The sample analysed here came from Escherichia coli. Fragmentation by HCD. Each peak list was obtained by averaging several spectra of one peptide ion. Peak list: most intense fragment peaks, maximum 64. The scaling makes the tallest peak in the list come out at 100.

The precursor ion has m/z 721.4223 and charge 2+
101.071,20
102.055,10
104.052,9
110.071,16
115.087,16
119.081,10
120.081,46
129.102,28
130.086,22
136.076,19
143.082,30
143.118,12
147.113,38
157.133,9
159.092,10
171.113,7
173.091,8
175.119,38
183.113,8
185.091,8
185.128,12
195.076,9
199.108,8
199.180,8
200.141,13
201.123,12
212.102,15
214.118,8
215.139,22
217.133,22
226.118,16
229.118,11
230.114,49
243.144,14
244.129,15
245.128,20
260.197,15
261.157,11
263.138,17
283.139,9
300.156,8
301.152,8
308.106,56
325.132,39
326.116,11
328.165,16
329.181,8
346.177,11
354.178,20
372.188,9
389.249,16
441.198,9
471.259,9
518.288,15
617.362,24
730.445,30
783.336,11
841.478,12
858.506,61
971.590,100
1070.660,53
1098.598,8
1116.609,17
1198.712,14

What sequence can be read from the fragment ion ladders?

Precursor neutral mass is 1440.830 Da (m/z 721.4223, charge state 2+).

y ladder from the C-terminus, baseline water + proton = 19.018:
y1 175.119: +156.101 = R
y3 389.249: +214.130 = a mass that would fit L/I + T
y4 518.288: +129.039 = E
y5 617.362: +99.074 = V
y6 730.445: +113.083 = L/I
y7 858.506: +128.061 = Q
y8 971.590: +113.084 = L/I
y9 1070.660: +99.070 = V
y10 1198.712: +128.052 = Q
Delta (MH+ - last y): 243.13 = a mass that would fit D + K, or R + S

Stepping through the b ions from the N-terminus, beginning from a proton (1.007):
b2 143.082: +142.075 = possibly A + A
b3 244.129: +101.047 = T
b4 372.188: +128.059 = Q
b5 471.259: +99.071 = V

Reading, N- to C-terminus: <gap 142.075>TQVLQLVE<gap 214.130>R (unresolved stretches are given as masses). L = Leu or Ile.

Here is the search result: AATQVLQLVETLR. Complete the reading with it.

142.075: AA, 142.074 by calculation
214.130: TL, 214.132 by calculation
Total: 1440.830 Da calculated, 1440.830 Da from the precursor.

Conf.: 99%
Fragment assignments: 101.07 = Q immonium; 102.06 = E immonium; 115.09 = a(2)+; 143.08 = b(2)+; 175.12 = y(1)+; 226.12 = b(3)-H2O+; 244.13 = b(3)+; 283.14 = int. ATQ-H2O; 301.15 = int. ATQ; 329.18 = int. TQV; 354.18 = b(4)-H2O+; 372.19 = b(4)+; 389.25 = y(3)+; 471.26 = b(5)+; 518.29 = y(4)+; 617.36 = y(5)+; 730.45 = y(6)+; 841.48 = y(7)-NH3+; 858.51 = y(7)+; 971.59 = y(8)+; 1070.66 = y(9)+; 1198.71 = y(10)+